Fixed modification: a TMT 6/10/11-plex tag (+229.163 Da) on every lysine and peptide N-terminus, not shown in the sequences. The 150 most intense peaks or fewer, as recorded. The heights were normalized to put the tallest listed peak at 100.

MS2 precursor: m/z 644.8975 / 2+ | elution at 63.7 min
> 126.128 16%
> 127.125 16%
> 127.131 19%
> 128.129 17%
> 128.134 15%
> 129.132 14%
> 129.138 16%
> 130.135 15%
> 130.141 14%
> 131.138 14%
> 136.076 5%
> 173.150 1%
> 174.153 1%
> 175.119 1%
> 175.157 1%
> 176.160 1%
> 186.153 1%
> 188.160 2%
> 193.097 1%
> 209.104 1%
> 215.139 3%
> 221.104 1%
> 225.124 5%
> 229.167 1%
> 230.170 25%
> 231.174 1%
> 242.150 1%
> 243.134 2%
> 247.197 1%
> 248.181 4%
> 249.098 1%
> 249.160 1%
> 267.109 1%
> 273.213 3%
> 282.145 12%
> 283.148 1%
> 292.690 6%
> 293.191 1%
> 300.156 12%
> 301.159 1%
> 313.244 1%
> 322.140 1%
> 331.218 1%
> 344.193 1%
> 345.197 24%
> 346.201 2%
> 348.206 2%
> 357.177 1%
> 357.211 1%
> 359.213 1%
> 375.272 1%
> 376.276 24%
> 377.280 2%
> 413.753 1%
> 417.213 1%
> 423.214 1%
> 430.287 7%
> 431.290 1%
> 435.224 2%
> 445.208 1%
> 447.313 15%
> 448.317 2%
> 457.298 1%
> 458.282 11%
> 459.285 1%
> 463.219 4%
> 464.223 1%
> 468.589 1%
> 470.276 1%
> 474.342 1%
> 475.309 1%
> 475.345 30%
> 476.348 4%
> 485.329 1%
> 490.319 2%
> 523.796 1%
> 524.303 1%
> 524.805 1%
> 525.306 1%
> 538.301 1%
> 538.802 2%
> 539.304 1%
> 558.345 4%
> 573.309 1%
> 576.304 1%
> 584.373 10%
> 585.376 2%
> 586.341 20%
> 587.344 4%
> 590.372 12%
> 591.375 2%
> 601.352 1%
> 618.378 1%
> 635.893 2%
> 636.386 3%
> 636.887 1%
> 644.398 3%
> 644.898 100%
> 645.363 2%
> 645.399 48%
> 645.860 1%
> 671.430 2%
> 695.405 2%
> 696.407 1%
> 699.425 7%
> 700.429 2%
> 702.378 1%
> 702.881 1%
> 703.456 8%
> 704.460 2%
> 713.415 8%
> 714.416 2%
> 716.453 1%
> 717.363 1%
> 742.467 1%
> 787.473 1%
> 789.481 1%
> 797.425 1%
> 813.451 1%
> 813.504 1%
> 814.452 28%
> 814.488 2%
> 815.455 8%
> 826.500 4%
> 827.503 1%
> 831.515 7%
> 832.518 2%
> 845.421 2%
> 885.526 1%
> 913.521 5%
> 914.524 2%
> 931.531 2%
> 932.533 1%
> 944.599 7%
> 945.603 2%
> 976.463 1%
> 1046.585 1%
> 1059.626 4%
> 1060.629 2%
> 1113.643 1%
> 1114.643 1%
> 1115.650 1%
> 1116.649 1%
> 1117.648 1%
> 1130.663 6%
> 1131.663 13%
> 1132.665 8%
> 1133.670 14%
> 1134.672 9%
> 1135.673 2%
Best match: DIQIDVK
Chance of being right: 99%
Mods: only the fixed ones
Calculated mass: 1287.7804 Da
Precursor neutral mass: 1287.780 Da
Assignments:
- y1, 376.276
- y2, 475.345
- y3, 590.372
- y4, 703.456
- y5, 831.515
- y6, 944.599
- b1, 345.197
- b2, 458.282
- b3, 586.341
- b4, 699.425
- b5, 814.452
- b6, 913.521
- y5-H2O, 813.504
- y5-NH3, 814.488
- b5-NH3, 797.425
- a2, 430.287
- a3, 558.345
- a4, 671.430
- a6, 885.526
- p-H2O^2+, 635.893
- p-NH3^2+, 636.386
- p^2+, 644.898
- internal IQ, 242.150
- internal QID, 357.177
- cleaved tag, 230.170
- tag reporter, 126.128
- tag reporter, 127.125
- tag reporter, 127.131
- tag reporter, 128.129
- tag reporter, 128.134
- tag reporter, 129.132
- tag reporter, 129.138
- tag reporter, 130.135
- tag reporter, 130.141
- tag reporter, 131.138
- cleaved tag 13C, 231.174
- b1 13C, 346.201
- y1 13C, 377.280
- a2 13C, 431.290
- b2 13C, 459.285
- y2 13C, 476.348
- b3 13C, 587.344
- y3 13C, 591.375
- p-NH3^2+ 13C, 636.887
- p^2+ 13C, 645.399
- b4 13C, 700.429
- y4 13C, 704.460
- b5 13C, 815.455
- y5 13C, 832.518
- b6 13C, 914.524
- y6 13C, 945.603

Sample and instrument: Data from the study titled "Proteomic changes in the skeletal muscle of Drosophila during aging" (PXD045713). The biological material was derived from Drosophila melanogaster. Recorded for this sample: run type: fraction series; strain: w1118; material: thorax (skeletal muscle), male; mixed conditions: age 1 week and 8 weeks; fraction: 14. Enzyme: trypsin. Spectra from Orbitrap Fusion, fragmentation method HCD.